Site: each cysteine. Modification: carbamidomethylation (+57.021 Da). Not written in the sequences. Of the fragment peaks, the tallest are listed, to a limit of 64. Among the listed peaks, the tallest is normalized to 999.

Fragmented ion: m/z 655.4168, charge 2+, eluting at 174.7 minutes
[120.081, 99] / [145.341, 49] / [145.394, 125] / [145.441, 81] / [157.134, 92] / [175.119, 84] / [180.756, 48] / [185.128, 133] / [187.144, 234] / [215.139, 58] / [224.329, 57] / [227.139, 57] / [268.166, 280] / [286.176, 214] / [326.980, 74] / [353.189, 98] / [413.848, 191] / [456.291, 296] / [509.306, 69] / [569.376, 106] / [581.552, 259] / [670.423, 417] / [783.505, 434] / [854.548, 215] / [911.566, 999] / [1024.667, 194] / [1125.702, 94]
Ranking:
1. ALTLGALTLPLAR (0.99)
Modified residues: none
Elemental formula: C60H108N16O16
Theoretical neutral mass: 1308.8129 Da
Bonds covered: 8 of 12
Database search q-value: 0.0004
Organism: Homo sapiens
Residues the ladder does not order: A1-L2, G5-A6, P10-A12
Fragment ions: 157.134 is a(2), 175.119 is y(1), 185.128 is b(2), 187.144 is int(LT-CO), 215.139 is int(LT), 268.166 is b(3)-H2O, 286.176 is b(3), 456.291 is y(4), 509.306 is b(6)-H2O, 569.376 is y(5), 670.423 is y(6), 783.505 is y(7), 911.566 is y(9), 1125.702 is y(11)

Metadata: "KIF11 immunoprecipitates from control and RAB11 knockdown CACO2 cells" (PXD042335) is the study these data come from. Sample organism: Homo sapiens. The sample: strain: Caco2; material: cell lysate immunoprecipitate; genotype: control; treatment: anti-KIF11 immunoprecipitation. Peptides were generated by digestion with trypsin. Precursors were fragmented using HCD; instrument: Q Exactive HF.